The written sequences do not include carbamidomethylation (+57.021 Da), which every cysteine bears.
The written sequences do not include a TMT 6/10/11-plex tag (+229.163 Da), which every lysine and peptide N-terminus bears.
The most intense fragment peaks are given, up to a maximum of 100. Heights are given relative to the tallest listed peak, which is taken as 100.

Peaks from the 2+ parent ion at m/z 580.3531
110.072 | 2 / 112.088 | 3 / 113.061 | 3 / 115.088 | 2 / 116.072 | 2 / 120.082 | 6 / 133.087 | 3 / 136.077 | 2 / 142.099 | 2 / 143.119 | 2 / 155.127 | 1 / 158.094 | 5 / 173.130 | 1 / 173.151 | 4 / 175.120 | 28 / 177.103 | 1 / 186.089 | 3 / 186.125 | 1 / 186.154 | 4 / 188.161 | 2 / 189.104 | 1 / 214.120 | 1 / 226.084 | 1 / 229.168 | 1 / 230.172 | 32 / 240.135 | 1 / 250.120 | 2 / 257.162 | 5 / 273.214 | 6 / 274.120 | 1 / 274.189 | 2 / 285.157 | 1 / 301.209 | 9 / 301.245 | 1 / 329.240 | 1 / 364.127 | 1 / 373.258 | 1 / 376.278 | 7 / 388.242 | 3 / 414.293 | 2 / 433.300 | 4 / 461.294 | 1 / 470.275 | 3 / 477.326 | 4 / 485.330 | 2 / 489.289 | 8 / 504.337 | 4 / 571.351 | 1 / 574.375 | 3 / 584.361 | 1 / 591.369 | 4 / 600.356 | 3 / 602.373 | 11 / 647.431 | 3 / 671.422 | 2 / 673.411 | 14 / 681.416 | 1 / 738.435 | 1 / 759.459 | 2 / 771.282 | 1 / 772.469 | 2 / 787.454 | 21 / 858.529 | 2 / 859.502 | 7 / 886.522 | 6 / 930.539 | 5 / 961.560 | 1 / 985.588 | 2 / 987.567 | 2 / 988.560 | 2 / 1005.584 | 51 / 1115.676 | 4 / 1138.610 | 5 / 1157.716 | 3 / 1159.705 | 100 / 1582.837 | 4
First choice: ASTIANVVR - very strong
Molecular formula: C47[13C]4H91N14[15N]O15 | Precursor mass error: -0.6 ppm | Share of listed intensity explained: 63% | Bonds covered: 8 of 8 | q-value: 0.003 | Protein: ATP synthase subunit alpha (atpA, Q0K5M5) | Position in protein: 202-210 | Organism: Cupriavidus necator | Observed mass: 1158.692 Da | Order taken from the database: none
Fragment assignments:
- 175.12: y1 +R
- 274.19: y2 +V
- 373.26: y3 +V
- 671.42: y6 +IAN
- 772.47: y7 +T
- 859.50: y8 +S
- 301.21: b1 +A
- 388.24: b2 +S
- 489.29: b3 +T
- 602.37: b4 +I
- 673.41: b5 +A
- 787.45: b6 +N
- 886.52: b7 +V
- 985.59: b8 +V
- 158.09: y1-NH3
- 257.16: y2-NH3
- 470.28: y4-NH3
- 584.36: b4-H2O
- 273.21: a1
- 461.29: a3
- 574.38: a4
- 759.46: a6
- 858.53: a7
- 571.35: precursor-H2O++
- 1159.71: precursor
- 285.16: ANV internal
- 112.09: imm. R-NH3
- 230.17: cleaved tag

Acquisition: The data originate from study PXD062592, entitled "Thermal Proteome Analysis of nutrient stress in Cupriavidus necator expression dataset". Derived from Cupriavidus necator H16. Conditions of this sample: strain: H16; material: cells. The proteins underwent trypsin digestion. Data were collected on Q Exactive. Processing: isotope clusters collapsed and converted to charge 1; other peaks left as measured.